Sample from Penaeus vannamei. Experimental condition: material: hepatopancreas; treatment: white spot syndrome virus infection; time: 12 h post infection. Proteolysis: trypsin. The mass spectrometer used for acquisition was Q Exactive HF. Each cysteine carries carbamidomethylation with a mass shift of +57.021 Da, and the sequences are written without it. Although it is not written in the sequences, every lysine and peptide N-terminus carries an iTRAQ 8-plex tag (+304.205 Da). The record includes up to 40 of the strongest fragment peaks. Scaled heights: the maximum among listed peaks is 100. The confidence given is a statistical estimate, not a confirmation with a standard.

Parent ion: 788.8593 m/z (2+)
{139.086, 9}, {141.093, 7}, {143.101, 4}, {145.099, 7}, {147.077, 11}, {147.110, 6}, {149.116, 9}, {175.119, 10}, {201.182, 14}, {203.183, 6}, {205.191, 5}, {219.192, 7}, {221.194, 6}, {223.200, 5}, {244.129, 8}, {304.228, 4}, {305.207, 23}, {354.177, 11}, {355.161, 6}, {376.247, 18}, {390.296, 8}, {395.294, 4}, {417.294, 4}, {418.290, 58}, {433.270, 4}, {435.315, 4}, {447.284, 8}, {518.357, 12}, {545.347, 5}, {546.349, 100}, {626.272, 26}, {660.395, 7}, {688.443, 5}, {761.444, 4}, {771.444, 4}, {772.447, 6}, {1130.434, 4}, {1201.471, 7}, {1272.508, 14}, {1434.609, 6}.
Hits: {"AAACASDGYCAR": "90%"}
Monoisotopic mass: 1575.7077 Da | Bond coverage: 4 of 11 | Protein: Uncharacterized protein (C7M84_011683, A0A3R7Q6X2) | Protein's organism: Penaeus vannamei | Stretches of unproven order: A3-D7, G8-A11
Fragment ions: y1 = 175.12 | b1 = 376.25 | b2 = 447.28 | y5 = 626.27 | y10 = 1130.43 | y11 = 1201.47